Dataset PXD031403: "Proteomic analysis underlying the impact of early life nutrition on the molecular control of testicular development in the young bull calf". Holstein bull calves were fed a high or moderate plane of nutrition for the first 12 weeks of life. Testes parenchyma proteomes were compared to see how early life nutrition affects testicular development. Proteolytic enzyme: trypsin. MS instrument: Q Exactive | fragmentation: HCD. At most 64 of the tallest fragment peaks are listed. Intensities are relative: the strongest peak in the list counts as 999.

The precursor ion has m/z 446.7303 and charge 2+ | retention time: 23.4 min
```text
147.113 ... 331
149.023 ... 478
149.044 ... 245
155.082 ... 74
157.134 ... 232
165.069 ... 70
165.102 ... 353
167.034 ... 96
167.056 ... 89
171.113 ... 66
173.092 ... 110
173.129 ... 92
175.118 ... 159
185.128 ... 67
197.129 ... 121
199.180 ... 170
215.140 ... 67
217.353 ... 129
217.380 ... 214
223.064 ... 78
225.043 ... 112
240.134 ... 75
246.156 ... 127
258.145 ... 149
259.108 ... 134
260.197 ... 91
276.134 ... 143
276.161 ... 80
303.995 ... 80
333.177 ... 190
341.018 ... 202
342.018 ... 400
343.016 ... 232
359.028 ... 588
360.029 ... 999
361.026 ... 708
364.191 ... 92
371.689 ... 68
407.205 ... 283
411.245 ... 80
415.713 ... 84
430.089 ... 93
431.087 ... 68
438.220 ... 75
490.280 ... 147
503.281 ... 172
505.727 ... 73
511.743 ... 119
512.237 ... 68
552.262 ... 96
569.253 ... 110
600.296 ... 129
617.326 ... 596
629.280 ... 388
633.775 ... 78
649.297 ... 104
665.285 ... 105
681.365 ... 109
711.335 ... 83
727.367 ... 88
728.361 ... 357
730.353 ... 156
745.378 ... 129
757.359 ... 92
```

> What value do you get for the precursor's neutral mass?
891.446 Da; that is (m/z − 1.00728) times 2.

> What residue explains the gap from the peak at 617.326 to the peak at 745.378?
A gap of 128.052 fits glutamine (Q), residue mass 128.059.

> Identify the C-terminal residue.
Lysine (K).

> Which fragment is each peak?
147.113  y1
258.145  y2-H2O
259.108  b2-NH3
276.134  b2
333.177  y3
364.191  y7-H2O^2+
438.220  prec-NH3^2+
503.281  y5
600.296  y6-NH3
617.326  y6
727.367  y7-H2O
728.361  y7-NH3
745.378  y7

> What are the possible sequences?
1. FQNGIGEK, probability 99%

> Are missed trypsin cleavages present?
Missed cleavages: none.